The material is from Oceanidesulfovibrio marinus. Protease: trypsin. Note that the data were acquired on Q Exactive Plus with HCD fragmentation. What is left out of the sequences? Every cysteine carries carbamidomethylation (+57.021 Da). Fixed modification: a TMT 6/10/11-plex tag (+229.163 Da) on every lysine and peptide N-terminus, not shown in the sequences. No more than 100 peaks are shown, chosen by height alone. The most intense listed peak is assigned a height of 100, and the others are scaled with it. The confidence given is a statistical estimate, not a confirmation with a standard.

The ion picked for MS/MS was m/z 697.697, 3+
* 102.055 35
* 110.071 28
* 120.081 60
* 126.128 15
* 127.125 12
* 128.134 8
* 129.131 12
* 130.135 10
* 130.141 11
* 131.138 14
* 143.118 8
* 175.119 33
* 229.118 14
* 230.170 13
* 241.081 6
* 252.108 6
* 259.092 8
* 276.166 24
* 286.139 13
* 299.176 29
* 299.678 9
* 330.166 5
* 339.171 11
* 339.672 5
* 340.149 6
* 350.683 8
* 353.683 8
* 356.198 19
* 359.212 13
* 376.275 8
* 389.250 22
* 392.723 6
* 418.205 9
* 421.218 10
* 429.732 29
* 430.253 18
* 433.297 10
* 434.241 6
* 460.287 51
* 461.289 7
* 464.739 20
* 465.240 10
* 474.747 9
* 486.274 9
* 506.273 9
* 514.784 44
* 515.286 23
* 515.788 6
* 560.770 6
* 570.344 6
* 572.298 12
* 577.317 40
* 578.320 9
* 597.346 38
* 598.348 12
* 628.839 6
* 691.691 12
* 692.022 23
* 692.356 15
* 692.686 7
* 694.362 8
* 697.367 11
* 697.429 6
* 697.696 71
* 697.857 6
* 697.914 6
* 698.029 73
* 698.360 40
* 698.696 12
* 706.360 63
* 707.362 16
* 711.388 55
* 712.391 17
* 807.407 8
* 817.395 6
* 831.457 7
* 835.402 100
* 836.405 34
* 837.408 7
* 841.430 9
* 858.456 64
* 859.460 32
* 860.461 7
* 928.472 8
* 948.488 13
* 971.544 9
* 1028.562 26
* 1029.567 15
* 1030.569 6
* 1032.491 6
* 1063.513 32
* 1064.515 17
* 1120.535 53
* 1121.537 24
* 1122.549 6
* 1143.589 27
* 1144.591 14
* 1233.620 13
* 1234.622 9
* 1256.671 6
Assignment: EAFEELDGLFNHAITR [0.99]
Modified residues: only the fixed ones | Chemical formula: C91[13C]4H144N23[15N]O29 | Theoretical neutral mass: 2090.0636 Da | Bond coverage: 15 of 15 | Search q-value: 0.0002 | Precursor neutral mass: 2090.069 Da
Identified fragments:
102.055 → Imm-E
110.071 → Imm-H
120.081 → Imm-F
126.128 → reporter ion
127.125 → reporter ion
128.134 → reporter ion
129.131 → reporter ion
130.135 → reporter ion
130.141 → reporter ion
131.138 → reporter ion
175.119 → y1
229.118 → internal LD
230.170 → tag ion
241.081 → internal EE-18
252.108 → internal NH
259.092 → internal EE
276.166 → y2
286.139 → internal LDG
299.176 → y5^2+
299.678 → y5^2+ M+1
356.198 → y6^2+
359.212 → b1
389.250 → y3
421.218 → y7-17^2+
429.732 → y7^2+
430.253 → b2
460.287 → y4
461.289 → y4 M+1
486.274 → y8^2+
506.273 → y9-17^2+
514.784 → y9^2+
515.286 → y9^2+ M+1
515.788 → y9^2+ M+2
572.298 → y10^2+
577.317 → b3
578.320 → b3 M+1
597.346 → y5
598.348 → y5 M+1
628.839 → y11^2+
691.691 → parent-18^3+
692.022 → parent-17^3+
692.356 → parent-17^3+ M+1
692.686 → parent-17^3+ M+2
694.362 → y6-17
697.696 → parent^3+
698.029 → parent^3+ M+1
698.360 → parent^3+ M+2
698.696 → parent^3+ M+3
706.360 → b4
707.362 → b4 M+1
711.388 → y6
712.391 → y6 M+1
807.407 → a5
817.395 → b5-18
835.402 → b5
836.405 → b5 M+1
837.408 → b5 M+2
841.430 → y7-17
858.456 → y7
859.460 → y7 M+1
860.461 → y7 M+2
948.488 → b6
971.544 → y8
1028.562 → y9
1029.567 → y9 M+1
1030.569 → y9 M+2
1063.513 → b7
1064.515 → b7 M+1
1120.535 → b8
1121.537 → b8 M+1
1122.549 → b8 M+2
1143.589 → y10
1144.591 → y10 M+1
1233.620 → b9
1234.622 → b9 M+1
1256.671 → y11